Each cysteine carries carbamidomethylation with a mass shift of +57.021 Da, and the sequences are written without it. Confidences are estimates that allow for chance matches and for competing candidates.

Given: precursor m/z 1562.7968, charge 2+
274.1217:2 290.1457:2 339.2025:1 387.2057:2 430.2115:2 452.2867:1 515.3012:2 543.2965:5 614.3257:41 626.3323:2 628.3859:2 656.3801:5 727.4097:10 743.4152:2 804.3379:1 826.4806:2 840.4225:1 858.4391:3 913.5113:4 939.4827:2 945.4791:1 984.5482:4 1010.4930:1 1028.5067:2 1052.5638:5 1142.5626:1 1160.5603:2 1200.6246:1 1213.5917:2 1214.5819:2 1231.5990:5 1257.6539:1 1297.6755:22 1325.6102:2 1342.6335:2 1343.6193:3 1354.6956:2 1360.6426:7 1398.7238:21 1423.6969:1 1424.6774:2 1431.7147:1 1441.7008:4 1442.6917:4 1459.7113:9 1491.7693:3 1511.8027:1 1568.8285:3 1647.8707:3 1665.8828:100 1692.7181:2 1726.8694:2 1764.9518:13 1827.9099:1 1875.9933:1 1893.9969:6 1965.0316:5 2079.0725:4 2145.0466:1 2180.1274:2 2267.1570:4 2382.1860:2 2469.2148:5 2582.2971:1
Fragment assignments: 274.1217 (int(LC)), 290.1457 (y2), 387.2057 (int(LCL)), 430.2115 (b4), 515.3012 (a5), 543.2965 (b5), 614.3257 (y5), 628.3859 (a6), 656.3801 (b6), 727.4097 (y6), 743.4152 (b7), 826.4806 (y7), 840.4225 (b8-H2O), 858.4391 (b8), 913.5113 (y8), 945.4791 (b9), 984.5482 (y9), 1028.5067 (b10-H2O), 1142.5626 (b11-H2O), 1160.5603 (b11), 1200.6246 (y11), 1213.5917 (b12-H2O), 1214.5819 (b12-NH3), 1231.5990 (b12), 1297.6755 (y12), 1342.6335 (b13-H2O), 1343.6193 (b13-NH3), 1360.6426 (b13), 1398.7238 (y13), 1431.7147 (a14), 1441.7008 (b14-H2O), 1442.6917 (b14-NH3), 1459.7113 (b14), 1511.8027 (y14), 1568.8285 (y15), 1647.8707 (y16-H2O), 1665.8828 (y16), 1726.8694 (b17), 1764.9518 (y17), 1827.9099 (b18), 1875.9933 (y18-H2O), 1893.9969 (y18), 1965.0316 (y19), 2079.0725 (y20), 2180.1274 (y21), 2267.1570 (y22), 2382.1860 (y23), 2469.2148 (y24), 2582.2971 (y25)
Proposed peptides:
1) GVLCLLSDSTNAEVPGITPSEASVIPNLDR (prob. 0.99)
Mods: only the fixed ones
Molecular formula: C133H222N36O48S
Calculated monoisotopic mass: 3123.5758 Da
Precursor mass error: +1.0 ppm
Bond coverage: 22 of 29
Protein's organism: Synechocystis sp.
Measured neutral mass: 3123.579 Da

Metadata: Taxon: Synechocystis sp. PCC 6803 substr. GT-I. Protease for the digest: trypsin. Which instrument and fragmentation? Q Exactive HF and HCD.